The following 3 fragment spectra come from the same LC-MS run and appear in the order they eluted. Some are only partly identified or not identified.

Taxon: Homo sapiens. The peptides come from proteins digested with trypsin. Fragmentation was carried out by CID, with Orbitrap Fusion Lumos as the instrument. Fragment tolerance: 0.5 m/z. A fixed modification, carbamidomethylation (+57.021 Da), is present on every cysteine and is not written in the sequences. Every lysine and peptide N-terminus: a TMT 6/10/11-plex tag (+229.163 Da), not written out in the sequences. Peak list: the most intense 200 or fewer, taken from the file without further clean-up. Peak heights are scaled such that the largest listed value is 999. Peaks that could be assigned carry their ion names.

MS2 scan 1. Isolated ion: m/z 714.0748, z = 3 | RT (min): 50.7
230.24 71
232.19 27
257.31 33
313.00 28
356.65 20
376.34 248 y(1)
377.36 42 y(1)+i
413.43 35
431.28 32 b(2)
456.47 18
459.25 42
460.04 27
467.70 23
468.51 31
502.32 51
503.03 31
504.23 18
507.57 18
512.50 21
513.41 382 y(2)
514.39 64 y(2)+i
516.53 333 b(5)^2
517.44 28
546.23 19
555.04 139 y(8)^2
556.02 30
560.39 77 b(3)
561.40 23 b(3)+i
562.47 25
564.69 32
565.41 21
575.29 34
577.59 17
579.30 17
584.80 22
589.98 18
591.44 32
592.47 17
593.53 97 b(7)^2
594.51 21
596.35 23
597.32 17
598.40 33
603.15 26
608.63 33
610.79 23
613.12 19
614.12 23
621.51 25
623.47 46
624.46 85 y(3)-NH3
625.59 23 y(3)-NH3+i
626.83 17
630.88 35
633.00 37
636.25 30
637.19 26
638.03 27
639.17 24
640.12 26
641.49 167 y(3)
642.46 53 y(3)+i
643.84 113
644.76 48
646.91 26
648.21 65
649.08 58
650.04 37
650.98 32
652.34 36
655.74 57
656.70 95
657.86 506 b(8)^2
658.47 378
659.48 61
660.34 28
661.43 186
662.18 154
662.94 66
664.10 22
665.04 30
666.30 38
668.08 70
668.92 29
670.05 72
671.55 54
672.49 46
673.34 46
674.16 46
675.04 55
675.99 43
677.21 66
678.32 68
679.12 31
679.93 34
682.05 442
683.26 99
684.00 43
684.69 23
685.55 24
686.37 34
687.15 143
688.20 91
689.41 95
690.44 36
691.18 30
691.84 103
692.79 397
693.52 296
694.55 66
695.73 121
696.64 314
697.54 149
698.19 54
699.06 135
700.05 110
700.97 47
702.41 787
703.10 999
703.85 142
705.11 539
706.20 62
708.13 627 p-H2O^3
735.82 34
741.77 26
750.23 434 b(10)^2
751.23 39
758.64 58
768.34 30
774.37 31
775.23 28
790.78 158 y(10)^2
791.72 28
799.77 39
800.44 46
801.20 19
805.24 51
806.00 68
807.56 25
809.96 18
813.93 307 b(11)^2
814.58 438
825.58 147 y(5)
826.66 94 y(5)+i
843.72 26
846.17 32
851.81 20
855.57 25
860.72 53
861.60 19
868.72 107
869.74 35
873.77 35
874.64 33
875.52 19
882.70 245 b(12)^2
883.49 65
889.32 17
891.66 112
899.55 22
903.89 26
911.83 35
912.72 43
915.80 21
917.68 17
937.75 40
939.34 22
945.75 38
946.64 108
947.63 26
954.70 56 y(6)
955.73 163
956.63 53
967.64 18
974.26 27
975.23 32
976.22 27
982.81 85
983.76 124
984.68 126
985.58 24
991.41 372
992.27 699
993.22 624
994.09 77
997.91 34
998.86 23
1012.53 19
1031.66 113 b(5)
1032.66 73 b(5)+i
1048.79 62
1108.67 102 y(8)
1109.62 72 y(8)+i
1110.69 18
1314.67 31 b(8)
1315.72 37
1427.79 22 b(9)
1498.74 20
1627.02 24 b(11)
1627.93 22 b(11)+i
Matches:
  SNEKNPGELAQHK picked at isotope +1	0.95
Molecular formula: C84[13C]12H158N23[15N]3O28; Matched intensity: 26%; Backbone bonds with an ion: 9 of 12; Measured neutral mass: 2139.203 Da (M+1 peak)

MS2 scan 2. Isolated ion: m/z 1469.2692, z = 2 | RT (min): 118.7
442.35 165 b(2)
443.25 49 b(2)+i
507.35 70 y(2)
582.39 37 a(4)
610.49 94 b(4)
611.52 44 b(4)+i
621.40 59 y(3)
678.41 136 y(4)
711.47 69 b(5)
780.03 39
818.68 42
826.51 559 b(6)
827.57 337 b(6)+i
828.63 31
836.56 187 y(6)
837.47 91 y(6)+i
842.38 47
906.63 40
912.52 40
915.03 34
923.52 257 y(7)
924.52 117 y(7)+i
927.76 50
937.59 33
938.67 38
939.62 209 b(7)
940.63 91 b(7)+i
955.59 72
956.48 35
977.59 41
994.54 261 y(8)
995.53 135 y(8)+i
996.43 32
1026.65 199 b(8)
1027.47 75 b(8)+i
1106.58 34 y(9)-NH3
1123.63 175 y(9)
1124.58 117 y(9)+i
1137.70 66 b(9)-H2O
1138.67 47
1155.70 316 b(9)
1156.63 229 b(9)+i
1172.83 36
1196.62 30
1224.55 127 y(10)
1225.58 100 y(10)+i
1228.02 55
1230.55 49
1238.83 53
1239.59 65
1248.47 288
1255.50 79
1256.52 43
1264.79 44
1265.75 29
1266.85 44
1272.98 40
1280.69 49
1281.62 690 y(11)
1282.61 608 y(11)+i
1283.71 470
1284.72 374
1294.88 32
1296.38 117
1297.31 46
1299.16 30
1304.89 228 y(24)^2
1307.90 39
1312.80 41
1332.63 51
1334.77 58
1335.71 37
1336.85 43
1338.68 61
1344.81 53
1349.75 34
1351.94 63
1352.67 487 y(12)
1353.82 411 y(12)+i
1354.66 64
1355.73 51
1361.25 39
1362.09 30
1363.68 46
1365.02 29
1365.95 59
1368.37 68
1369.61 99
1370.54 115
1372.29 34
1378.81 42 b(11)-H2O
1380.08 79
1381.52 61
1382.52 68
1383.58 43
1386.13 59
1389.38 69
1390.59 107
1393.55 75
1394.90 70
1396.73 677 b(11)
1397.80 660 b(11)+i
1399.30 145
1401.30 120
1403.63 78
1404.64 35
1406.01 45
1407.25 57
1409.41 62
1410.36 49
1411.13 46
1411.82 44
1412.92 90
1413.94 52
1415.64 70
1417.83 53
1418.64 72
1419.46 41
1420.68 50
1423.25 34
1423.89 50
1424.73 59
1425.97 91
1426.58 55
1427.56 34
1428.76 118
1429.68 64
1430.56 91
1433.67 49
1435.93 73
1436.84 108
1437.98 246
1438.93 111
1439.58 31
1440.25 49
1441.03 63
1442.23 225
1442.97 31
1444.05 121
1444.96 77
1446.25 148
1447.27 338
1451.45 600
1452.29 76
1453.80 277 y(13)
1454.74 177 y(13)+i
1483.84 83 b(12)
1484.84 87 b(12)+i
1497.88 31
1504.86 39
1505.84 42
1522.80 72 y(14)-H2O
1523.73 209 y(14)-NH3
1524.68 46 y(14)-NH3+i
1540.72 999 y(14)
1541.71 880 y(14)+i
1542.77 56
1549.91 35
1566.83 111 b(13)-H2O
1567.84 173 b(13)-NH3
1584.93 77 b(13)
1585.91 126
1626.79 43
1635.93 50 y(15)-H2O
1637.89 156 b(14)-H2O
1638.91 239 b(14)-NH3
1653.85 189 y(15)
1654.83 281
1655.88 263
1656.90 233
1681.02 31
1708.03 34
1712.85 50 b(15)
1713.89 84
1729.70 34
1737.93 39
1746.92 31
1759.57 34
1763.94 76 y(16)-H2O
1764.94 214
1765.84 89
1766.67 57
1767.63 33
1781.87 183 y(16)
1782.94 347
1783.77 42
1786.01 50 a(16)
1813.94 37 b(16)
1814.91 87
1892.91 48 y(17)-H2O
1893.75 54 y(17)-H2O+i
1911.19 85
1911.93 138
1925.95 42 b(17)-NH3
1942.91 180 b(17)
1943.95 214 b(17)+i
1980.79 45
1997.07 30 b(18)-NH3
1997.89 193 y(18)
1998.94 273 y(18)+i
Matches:
  VIPATDLSEQISTAGTEASGTGNMK picked at isotope +1	0.98
Molecular formula: C118[13C]8H212N30[15N]2O45S; Matched intensity: 55%; Backbone bonds with an ion: 21 of 24; Measured neutral mass: 2936.524 Da (M+1 peak)

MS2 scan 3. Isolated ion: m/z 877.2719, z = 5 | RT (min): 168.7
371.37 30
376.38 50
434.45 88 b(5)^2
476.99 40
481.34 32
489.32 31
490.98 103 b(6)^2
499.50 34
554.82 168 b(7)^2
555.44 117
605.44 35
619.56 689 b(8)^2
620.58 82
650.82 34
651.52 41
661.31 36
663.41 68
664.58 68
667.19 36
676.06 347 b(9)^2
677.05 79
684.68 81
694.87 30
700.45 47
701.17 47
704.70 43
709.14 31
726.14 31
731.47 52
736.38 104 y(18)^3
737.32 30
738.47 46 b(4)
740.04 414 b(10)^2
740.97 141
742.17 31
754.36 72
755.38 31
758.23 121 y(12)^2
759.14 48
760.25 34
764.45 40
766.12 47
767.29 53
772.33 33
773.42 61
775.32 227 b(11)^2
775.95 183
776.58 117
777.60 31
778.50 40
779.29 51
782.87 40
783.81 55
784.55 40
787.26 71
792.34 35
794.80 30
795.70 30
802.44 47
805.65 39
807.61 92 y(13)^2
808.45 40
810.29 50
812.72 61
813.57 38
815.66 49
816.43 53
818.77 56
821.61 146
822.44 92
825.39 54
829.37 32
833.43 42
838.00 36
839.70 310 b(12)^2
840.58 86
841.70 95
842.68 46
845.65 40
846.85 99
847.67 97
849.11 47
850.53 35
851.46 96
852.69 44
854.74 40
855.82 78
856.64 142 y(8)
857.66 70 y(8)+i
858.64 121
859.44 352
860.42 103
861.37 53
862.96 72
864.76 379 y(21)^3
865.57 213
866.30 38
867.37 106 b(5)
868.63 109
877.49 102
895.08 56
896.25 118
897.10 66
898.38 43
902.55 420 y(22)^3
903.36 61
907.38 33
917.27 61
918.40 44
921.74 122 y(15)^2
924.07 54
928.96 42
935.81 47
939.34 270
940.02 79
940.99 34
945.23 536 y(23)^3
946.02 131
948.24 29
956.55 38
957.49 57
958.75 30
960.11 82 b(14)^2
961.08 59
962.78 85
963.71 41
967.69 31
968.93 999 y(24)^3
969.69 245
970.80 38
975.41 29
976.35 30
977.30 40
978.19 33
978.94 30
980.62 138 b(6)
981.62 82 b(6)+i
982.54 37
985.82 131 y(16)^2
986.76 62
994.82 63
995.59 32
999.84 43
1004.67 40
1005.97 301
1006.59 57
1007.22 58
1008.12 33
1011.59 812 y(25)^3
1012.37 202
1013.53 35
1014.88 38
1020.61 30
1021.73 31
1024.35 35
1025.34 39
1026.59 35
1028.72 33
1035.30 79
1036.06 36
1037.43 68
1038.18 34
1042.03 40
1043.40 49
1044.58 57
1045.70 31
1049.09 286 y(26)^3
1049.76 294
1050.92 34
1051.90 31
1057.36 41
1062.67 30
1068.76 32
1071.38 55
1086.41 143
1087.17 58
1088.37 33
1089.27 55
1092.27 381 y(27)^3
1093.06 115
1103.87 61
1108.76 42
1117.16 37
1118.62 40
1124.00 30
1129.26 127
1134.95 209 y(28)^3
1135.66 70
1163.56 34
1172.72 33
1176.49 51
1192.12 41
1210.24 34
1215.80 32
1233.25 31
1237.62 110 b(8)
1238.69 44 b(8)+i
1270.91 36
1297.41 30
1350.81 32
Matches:
  LHEEEIQELQAQIQEQHVQIDVDVSKPDLTAALR picked at isotope +1	0.65
  LHEEEIQELQAQIQEQ(deam)HVQIDVDVSKPDLTAALR	0.05
  something unlisted	0.30
Measured neutral mass: 4381.323 Da (M+1 peak)